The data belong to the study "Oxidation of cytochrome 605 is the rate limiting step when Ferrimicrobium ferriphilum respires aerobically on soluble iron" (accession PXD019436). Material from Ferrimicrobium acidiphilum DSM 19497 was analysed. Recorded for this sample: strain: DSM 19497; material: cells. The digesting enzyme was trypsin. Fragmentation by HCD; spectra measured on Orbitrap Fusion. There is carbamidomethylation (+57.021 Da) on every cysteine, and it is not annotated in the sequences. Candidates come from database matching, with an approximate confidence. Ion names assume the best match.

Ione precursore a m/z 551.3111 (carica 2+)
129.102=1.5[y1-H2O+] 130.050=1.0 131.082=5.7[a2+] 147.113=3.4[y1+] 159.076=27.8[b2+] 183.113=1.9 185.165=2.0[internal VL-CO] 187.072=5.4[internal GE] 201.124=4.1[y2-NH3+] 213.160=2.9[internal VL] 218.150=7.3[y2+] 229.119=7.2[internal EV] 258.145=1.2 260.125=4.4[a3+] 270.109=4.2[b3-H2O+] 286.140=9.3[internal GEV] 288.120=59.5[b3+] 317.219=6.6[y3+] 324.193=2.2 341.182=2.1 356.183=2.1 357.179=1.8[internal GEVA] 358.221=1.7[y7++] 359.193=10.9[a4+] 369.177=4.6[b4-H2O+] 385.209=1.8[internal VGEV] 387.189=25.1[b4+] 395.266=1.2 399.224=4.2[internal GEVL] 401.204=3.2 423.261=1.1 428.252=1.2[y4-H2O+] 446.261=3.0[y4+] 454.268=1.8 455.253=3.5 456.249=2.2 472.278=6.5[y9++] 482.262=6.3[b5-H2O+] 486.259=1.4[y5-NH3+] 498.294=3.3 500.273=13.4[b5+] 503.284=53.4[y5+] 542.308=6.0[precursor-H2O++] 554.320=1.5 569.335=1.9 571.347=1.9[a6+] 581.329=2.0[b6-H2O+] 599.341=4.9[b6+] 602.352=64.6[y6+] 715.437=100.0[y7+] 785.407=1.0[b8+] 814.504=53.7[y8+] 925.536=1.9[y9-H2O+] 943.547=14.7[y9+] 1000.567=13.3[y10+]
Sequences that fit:
- TGEVLVGEVAK: near certain
Chemical formula: C48H84N12O17
Calculated monoisotopic mass: 1100.6077 Da
Precursor mass error: -0.1 ppm
Cleavages seen: 10 of 10
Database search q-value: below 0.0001
Source protein: Chaperone protein DnaK (dnaK, A0A0D8FY77)
Location: 45-55
Taxon: Ferrimicrobium acidiphilum
Neutral mass: 1100.608 Da